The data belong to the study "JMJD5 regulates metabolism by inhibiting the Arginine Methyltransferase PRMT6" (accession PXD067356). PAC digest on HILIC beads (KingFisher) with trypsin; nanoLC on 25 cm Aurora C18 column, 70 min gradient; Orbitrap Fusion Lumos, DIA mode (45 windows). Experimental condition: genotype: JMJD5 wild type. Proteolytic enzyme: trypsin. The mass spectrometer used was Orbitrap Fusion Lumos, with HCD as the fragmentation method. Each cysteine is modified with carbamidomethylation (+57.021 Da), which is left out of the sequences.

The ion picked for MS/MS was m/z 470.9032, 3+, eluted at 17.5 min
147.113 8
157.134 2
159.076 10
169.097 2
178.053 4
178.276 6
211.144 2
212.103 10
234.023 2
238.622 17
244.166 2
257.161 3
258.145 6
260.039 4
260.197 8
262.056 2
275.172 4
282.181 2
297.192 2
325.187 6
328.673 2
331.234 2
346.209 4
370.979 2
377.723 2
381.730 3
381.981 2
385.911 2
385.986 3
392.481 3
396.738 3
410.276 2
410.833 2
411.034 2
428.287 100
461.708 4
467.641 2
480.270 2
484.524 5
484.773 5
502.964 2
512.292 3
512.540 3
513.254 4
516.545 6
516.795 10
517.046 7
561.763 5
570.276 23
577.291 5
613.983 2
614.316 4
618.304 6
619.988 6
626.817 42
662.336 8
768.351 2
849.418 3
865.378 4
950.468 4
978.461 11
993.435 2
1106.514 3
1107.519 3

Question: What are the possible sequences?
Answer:
1. SALNTRYSNEQK (0.99)

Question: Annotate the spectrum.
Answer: 147.113 y1 | 159.076 b2 | 244.166 a3 | 257.161 y2-H2O | 258.145 y2-NH3 | 275.172 y2 | 513.254 y8(2+) | 561.763 y9-NH3(2+) | 570.276 y9(2+) | 618.304 y10-NH3(2+) | 626.817 y10(2+) | 662.336 y11(2+) | 768.351 y6

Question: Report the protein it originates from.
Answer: Ewing's tumor-associated antigen 1 (ETAA1, Q9NY74, Homo sapiens), residues 522 to 533.

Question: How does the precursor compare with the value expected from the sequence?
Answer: From the calculated m/z, 470.9039, an error of -1.5 ppm follows.

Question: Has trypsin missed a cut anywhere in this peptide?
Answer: 1 in total, after R6.